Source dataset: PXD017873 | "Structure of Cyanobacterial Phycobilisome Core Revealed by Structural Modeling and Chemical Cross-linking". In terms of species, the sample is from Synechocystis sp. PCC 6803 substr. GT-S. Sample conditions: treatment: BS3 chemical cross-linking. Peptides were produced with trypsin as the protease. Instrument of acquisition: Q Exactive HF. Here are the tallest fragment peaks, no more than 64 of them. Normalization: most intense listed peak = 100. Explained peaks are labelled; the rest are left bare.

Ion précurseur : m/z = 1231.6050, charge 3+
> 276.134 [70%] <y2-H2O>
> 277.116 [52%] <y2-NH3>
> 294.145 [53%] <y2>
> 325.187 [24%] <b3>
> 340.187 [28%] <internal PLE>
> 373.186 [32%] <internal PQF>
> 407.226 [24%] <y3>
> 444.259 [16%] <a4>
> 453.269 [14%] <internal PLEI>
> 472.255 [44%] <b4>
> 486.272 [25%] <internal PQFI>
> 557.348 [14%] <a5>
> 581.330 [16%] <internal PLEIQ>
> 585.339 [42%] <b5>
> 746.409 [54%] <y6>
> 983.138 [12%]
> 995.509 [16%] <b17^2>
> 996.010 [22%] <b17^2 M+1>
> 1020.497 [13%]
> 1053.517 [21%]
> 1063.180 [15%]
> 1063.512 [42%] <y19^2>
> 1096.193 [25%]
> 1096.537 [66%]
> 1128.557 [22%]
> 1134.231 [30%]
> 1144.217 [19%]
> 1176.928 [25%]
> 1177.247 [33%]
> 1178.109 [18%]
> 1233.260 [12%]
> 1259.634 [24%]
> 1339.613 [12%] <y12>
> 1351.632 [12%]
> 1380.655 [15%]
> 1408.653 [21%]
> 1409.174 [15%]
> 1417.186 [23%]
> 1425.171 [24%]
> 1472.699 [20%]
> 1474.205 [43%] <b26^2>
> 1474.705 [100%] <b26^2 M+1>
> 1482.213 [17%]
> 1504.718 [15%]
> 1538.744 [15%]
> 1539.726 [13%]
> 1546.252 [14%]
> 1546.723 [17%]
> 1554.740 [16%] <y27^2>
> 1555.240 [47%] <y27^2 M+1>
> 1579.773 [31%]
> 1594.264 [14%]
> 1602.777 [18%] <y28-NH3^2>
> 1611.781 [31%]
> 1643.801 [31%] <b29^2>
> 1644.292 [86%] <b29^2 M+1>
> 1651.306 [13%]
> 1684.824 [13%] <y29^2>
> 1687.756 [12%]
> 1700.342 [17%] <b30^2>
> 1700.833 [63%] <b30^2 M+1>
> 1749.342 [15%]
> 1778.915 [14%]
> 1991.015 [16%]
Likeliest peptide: VPQFITTFAQYDRPLPDQHVYGSGNDPLEIQF (prob. 90%)
Calculated monoisotopic mass: 3691.7947 Da; Share of listed intensity explained: 60%; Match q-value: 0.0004; Termini: one end was not made by the enzyme; Residues whose order the peaks leave open: V1-Q3, T6-R13, P14-D17, Q18-V20, Y21-D26, P27-E29, Q31-F32